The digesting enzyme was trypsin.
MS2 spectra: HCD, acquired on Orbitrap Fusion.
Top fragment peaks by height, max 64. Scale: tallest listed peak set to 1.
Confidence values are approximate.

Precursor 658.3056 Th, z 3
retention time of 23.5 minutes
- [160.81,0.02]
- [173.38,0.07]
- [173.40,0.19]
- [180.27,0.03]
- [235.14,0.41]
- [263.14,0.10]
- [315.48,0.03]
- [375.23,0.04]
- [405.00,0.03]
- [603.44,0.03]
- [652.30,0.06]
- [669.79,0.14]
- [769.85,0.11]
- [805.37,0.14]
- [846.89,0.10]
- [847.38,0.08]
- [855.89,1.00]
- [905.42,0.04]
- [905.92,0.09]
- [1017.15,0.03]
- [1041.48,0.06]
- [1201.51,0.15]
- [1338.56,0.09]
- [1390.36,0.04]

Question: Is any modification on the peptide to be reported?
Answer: Yes. Modification(s): carbamidomethylation on C8 and carbamidomethylation on C10.

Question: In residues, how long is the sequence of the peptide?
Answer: 17 amino acid residues.

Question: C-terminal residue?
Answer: R, arginine.

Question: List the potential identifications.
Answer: YVTATVHC[Carbamidomethyl]SC[Carbamidomethyl]GNTFVTR
Conf.: 99%
Lower-ranked matches: none

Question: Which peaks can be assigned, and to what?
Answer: 375.23 = y3+; 1041.48 = y9+; 1201.51 = y10+; 1338.56 = y11+; 669.79 = y11++; 769.85 = y13++; 805.37 = y14++; 855.89 = y15++; 905.42 = y16++; 263.14 = b2+; 846.89 = y15-H2O++; 847.38 = y15-NH3++; 235.14 = a2+; 652.30 = prec-H2O+++; 905.92 = y16++ iso1

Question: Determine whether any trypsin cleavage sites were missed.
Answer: No, none.

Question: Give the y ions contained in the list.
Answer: y3, y9, y10, y11, y13, y14, y15 and y16.

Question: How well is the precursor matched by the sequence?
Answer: Since the calculated m/z is 658.3050, the error works out to +0.9 ppm.

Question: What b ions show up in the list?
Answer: b2.